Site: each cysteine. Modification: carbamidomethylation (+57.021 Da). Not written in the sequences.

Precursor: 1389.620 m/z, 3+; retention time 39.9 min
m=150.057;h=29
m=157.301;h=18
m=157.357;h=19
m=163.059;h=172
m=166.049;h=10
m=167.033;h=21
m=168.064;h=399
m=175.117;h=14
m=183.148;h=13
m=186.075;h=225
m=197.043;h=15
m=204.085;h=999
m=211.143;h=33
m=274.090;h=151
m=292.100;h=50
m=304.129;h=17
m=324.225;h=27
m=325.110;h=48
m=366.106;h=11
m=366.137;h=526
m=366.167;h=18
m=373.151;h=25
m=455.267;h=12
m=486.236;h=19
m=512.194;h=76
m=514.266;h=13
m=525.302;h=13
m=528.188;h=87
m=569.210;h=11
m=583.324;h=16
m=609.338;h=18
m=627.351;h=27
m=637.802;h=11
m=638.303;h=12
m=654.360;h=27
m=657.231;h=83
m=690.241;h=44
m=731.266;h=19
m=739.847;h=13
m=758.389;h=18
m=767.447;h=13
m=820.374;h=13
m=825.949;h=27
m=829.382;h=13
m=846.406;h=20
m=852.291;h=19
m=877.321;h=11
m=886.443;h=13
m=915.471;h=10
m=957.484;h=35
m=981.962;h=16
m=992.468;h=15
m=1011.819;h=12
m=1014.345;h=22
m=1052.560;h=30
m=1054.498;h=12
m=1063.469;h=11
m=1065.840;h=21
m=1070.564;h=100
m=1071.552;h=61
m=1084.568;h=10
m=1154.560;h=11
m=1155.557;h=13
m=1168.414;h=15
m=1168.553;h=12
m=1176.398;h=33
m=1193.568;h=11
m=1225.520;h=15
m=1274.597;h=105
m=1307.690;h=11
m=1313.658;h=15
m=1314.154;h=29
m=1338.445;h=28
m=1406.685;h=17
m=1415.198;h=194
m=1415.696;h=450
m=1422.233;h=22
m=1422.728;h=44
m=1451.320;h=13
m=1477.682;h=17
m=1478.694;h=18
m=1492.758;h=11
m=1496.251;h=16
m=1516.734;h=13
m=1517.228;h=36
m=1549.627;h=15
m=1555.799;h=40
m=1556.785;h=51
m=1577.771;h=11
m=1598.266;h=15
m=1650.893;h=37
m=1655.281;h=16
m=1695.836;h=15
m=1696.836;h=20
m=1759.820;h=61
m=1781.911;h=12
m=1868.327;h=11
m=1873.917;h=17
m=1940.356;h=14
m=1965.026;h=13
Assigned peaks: 846.406 (y8), 304.129 (b3 +MAT), 514.266 (b5 +PL), 627.351 (b6 +L), 758.389 (b7 +M), 886.443 (b8 +Q), 957.484 (b9 +A), 1070.564 (b10 +L), 1555.799 (b15), 829.382 (y8-17), 1054.498 (y10-17), 609.338 (b6-18), 1052.560 (b10-18), 168.064 (oxonium HexNAc-2H2O), 186.075 (oxonium HexNAc-H2O), 204.085 (oxonium HexNAc), 366.137 (oxonium HexHexNAc), 528.188 (oxonium Hex2HexNAc), 1313.658 (Y0^2), 1415.198 (Y1^2), 1516.734 (Y2^2), 1759.820 (Y5^2), 183.148 (internal PL-28), 211.143 (internal PL), 324.225 (internal PLL), 373.151 (internal PM[Oxidation]GA), 455.267 (internal PLLM), 486.236 (internal PM[Oxidation]GAL), 583.324 (internal PLLMQ), 654.360 (internal PLLMQA), 1314.154 (Y0^2 isotope), 1415.696 (Y1^2 isotope), 1517.228 (Y2^2 isotope)
Ranked matches:
  MATPLLMQALPM[Oxidation]GALPQGPMQNATK, glycosylated (about 1541 Da of glycan, composition uncertain)	fairly high, 90%

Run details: For digestion, trypsin was used. Peptide fragmentation: HCD.